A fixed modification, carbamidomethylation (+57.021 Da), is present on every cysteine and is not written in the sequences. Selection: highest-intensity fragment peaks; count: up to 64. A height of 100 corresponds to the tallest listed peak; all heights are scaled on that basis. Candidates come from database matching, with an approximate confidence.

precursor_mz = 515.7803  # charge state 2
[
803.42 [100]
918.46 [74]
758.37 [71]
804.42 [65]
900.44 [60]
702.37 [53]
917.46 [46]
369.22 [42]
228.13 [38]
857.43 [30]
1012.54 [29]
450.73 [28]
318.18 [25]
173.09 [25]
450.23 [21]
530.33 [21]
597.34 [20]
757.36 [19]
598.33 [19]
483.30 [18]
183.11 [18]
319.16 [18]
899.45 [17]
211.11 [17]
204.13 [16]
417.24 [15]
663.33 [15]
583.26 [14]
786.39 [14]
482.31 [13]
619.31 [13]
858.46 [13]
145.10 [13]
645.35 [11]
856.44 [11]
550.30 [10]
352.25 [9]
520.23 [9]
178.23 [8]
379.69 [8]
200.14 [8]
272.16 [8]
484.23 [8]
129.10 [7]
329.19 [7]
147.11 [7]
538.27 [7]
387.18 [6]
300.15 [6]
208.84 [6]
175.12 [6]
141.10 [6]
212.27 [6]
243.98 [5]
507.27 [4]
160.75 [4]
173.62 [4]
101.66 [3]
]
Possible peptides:
1) INTGDLVNGK (confidence 0.99)
Precursor mass error: +0.6 ppm; Bonds covered: 9 of 9; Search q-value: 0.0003; Protein: Peroxiredoxin-5 (Prx5, Q960M4); Organism: Drosophila melanogaster; Observed mass: 1029.546 Da; Order not shown by the fragments: none
Ions assigned: 129.10 y(1)-H2O, 147.11 y(1), 200.14 a(2), 204.13 y(2), 211.11 b(2)-NH3, 228.13 b(2), 318.18 y(3), 329.19 b(3), 417.24 y(4), 450.23 y(9)-H2O²⁺, 530.33 y(5), 645.35 y(6), 702.37 y(7), 786.39 y(8)-NH3, 803.42 y(8), 899.45 y(9)-H2O, 900.44 y(9)-NH3, 917.46 y(9)
Further peaks fit a co-eluting peptide: IGELVESER/2 at m/z 516.27, with 175.12 y(1), 300.15 b(3), 520.23 y(4), 619.31 y(5), 857.43 b(8), 918.46 y(8)

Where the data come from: Material from Drosophila melanogaster was analysed. Recorded for this sample: strain: S2 cells; material: nuclear extract; extract: immunoprecipitation eluate. For digestion, trypsin was used. Acquisition instrument: Orbitrap Fusion Lumos.